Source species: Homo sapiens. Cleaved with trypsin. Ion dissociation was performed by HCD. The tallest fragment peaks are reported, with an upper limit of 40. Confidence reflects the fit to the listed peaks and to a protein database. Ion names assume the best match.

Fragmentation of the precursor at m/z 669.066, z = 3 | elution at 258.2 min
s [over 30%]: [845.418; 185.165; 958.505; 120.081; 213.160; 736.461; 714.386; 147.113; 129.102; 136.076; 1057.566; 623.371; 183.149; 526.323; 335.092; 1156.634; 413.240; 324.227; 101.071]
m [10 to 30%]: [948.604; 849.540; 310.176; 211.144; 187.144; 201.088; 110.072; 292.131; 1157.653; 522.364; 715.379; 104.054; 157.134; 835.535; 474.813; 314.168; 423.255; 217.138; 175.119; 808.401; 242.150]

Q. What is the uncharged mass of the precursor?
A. 2004.176 Da, calculated as (m/z − 1.00728) × 3.

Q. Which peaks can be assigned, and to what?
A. 147.113 [y1 +K], 310.176 [y2 +Y], 423.255 [y3 +L], 714.386 [y5 +YQ], 845.418 [y6 +M], 958.505 [y7 +L], 1057.566 [y8 +V], 1156.634 [y9 +V], 213.160 [b2 +VL], 413.240 [b4 +AE], 526.323 [b5 +L], 623.371 [b6 +P], 736.461 [b7 +I], 849.540 [b8 +I], 948.604 [b9 +V], 129.102 [y1-18], 185.165 [a2], 183.149 [LP-28 internal], 201.088 [AE internal], 211.144 [LP internal], 242.150 [QL internal], 292.131 [YQ internal], 314.168 [LAE internal], 324.227 [LPI internal], 522.364 [PIIVV internal], 101.071 [Imm-Q], 104.054 [Imm-M], 136.076 [Imm-Y]

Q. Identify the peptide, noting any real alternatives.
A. VLAELPIIVVLMYQLYK, probability 99%

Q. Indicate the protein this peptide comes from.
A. Transformation/transcription domain-associated protein (TRRAP, Q9Y4A5), residues 224 to 240.

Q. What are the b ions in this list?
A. b2, b4, b5, b6, b7, b8 and b9.

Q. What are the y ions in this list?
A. y1, y2, y3, y5, y6, y7, y8 and y9.

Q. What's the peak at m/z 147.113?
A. m/z 147.113 is y1: the last residue (K), charge 1+.